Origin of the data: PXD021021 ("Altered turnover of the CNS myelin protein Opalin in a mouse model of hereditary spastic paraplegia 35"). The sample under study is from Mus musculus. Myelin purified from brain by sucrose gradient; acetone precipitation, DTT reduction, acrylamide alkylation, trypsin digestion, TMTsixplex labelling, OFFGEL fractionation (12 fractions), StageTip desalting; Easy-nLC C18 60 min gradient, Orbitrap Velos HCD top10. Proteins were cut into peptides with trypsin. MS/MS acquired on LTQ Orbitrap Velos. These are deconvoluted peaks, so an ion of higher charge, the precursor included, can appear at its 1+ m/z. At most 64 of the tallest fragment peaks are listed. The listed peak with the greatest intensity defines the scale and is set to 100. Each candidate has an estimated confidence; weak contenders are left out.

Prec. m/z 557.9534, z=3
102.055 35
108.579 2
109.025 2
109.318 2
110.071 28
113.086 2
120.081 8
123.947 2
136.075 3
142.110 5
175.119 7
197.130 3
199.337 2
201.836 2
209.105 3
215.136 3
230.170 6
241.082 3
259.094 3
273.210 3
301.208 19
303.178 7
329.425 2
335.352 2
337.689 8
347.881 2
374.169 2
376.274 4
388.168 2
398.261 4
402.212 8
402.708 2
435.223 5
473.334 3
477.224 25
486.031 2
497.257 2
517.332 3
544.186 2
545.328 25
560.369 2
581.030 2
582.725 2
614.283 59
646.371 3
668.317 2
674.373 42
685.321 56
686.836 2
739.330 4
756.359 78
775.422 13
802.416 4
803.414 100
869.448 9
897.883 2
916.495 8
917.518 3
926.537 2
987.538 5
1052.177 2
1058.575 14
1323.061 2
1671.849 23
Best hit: (+229.16)-APFEEIAAHC(+71.04)GAR
Chance of being right: 0.99
Mods: a TMT 6/10/11-plex tag on the N-terminus and propionamide on C10
Chemical formula: C70[13C]4H115N20[15N]O21S
Precursor error: -1.1 ppm
Intensity explained: 86%
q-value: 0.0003
Measured neutral mass: 1670.838 Da
Stretches of unproven order: G11-A12
Peak annotations:
ion	m/z
y1 +R	175.12
y3 +GA	303.18
y4 +C(+71.04)	477.22
y5 +H	614.28
y6 +A	685.32
y7 +A	756.36
y8 +I	869.45
y8^2	435.22
b1 +(+229.16)-A	301.21
b2 +P	398.26
b3 +F	545.33
b4 +E	674.37
b5 +E	803.41
b6 +I	916.50
b7 +A	987.54
b8 +A	1058.58
y7-NH3	739.33
a1	273.21
a3	517.33
a5	775.42
p	1671.85
internal AH	209.11
internal EE-H2O	241.08
internal EE	259.09
internal PFE	374.17
immonium E	102.06
immonium H	110.07
immonium F	120.08
cleaved tag	230.17